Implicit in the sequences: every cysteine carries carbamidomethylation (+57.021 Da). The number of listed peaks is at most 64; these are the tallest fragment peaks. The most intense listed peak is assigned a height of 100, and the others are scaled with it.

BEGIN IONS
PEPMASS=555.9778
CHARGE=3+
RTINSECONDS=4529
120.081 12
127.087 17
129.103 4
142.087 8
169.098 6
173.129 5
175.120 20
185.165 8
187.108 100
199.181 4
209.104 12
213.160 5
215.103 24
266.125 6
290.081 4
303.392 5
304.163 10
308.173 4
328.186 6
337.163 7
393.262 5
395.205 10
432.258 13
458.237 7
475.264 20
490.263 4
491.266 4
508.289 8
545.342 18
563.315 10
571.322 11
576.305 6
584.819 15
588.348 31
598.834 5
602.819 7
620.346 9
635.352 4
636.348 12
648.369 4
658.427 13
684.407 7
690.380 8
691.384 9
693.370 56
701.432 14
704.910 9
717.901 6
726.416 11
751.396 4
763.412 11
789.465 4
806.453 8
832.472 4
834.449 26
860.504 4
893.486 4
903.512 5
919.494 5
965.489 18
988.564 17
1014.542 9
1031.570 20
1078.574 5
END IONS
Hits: {"DVLVAHGAAMLLK[Carbamyl]ER": "very likely, 90%"}
Chemical formula: C72H124N22O21S; Calculated monoisotopic mass: 1664.9032 Da; Mass error: +5.0 ppm; Explained intensity: 59%; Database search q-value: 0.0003
Peaks accounted for:
175.120 → y1
304.163 → y2
475.264 → y3
588.348 → y4
701.432 → y5
832.472 → y6
903.512 → y7
1031.570 → y9
584.819 → y10^2+
726.416 → y13^2+
215.103 → b2
328.186 → b3
635.352 → b6
763.412 → b8
834.449 → b9
965.489 → b10
1078.574 → b11
458.237 → y3-17
571.322 → y4-17
684.407 → y5-17
1014.542 → y9-17
576.305 → y10-17^2+
717.901 → y13-17^2+
187.108 → a2
806.453 → a9
185.165 → internal VL-28
209.104 → internal AH
213.160 → internal VL
266.125 → internal AHG
308.173 → internal VAH
337.163 → internal AHGA

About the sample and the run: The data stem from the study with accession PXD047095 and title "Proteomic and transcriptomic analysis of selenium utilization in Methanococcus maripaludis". Derived from Methanococcus maripaludis. The study asks which genes and proteins of the methanogenic archaeon Methanococcus maripaludis respond to selenium supply. Five replicate cultures grown with selenite (culture 0) were serially passaged eight times in selenium-free medium (cultures 1 to 8), and the proteome and transcriptome of selenium-adequate and selenium-depleted cells were compared. Selenium sources and putative transporter mutants were further tested with a reporter strain. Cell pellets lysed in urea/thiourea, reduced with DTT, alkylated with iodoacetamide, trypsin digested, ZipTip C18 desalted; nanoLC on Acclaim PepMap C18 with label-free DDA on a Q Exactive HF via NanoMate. Recorded for this sample: strain: JJ (DSM 2067); genome: CP026606; material: cells; medium: McSe medium. For digestion, trypsin was used. Which fragmentation method? HCD.